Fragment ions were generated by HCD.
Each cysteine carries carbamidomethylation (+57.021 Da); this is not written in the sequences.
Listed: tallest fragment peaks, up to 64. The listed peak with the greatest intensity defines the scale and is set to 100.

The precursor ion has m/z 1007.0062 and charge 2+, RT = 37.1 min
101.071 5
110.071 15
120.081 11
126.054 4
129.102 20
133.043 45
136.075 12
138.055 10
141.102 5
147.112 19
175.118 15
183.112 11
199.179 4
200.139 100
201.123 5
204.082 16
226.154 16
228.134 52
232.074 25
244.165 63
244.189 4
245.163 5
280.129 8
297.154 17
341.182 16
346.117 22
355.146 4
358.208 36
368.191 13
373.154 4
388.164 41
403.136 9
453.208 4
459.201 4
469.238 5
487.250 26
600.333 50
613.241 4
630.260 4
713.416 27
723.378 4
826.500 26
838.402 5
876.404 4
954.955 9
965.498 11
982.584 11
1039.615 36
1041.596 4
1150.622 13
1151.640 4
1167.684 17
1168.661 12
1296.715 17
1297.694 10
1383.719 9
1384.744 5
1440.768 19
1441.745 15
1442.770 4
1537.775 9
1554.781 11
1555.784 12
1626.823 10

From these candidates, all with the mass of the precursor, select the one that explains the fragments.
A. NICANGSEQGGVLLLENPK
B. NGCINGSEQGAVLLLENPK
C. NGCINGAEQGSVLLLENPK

(A)

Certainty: 0.99
Marked peaks:
m/z 147.112: y1
m/z 244.165: y2
m/z 358.208: y3
m/z 487.250: y4
m/z 600.333: y5
m/z 713.416: y6
m/z 826.500: y7
m/z 982.584: y9
m/z 1039.615: y10
m/z 1167.684: y11
m/z 1296.715: y12
m/z 1440.768: y14
m/z 228.134: b2
m/z 388.164: b3
m/z 459.201: b4
m/z 630.260: b6
m/z 129.102: y1-H2O
m/z 226.154: y2-H2O
m/z 341.182: y3-NH3
m/z 469.238: y4-H2O
m/z 1537.775: y15-NH3
m/z 613.241: b6-NH3
m/z 200.139: a2
m/z 232.074: int. CA
m/z 346.117: int. CAN
m/z 403.136: int. CANG
m/z 101.071: Imm-Q
m/z 133.043: Imm-C(cam)